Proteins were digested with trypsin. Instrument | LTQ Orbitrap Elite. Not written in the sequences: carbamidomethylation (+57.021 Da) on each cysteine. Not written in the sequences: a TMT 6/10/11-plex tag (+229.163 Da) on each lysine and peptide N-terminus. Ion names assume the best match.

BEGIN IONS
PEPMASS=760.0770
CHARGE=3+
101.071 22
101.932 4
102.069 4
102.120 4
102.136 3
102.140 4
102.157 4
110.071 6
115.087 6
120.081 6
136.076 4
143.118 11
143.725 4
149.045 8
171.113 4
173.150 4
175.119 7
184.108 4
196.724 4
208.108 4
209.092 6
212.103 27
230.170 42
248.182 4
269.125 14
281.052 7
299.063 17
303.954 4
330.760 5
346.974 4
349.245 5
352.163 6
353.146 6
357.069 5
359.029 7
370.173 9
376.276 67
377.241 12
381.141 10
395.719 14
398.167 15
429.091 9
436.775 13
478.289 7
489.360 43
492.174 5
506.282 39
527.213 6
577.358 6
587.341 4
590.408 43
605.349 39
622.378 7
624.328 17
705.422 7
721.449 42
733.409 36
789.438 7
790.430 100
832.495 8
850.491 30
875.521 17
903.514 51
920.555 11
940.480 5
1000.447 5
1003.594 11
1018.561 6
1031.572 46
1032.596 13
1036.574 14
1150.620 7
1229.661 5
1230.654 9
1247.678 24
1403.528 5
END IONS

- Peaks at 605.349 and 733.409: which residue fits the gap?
  A difference of 128.060 is observed; it matches glutamine (Q), residue mass 128.059.

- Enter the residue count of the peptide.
  A total of 16 residues.

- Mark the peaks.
  376.276 y1 +K, 489.360 y2 +L, 590.408 y3 +T, 721.449 y4 +M, 850.491 y5 +E, 624.328 y9++, 377.241 b1 +F, 506.282 b2 +E, 605.349 b3 +V, 733.409 b4 +Q, 790.430 b5 +G, 903.514 b6 +L, 1031.572 b7 +Q, 587.341 b3-H2O, 349.245 a1, 478.289 a2, 577.358 a3, 875.521 a6, 143.118 internal GL-CO, 171.113 internal GL, 184.108 internal PN-CO, 212.103 internal PN, 269.125 internal PNG, 398.167 internal PNGE, 527.213 internal PNGEE, 101.071 Q immonium, 120.081 F immonium, 230.170 intact tag

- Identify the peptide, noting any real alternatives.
  * FEVQGLQPNGEEMTLK (near certain)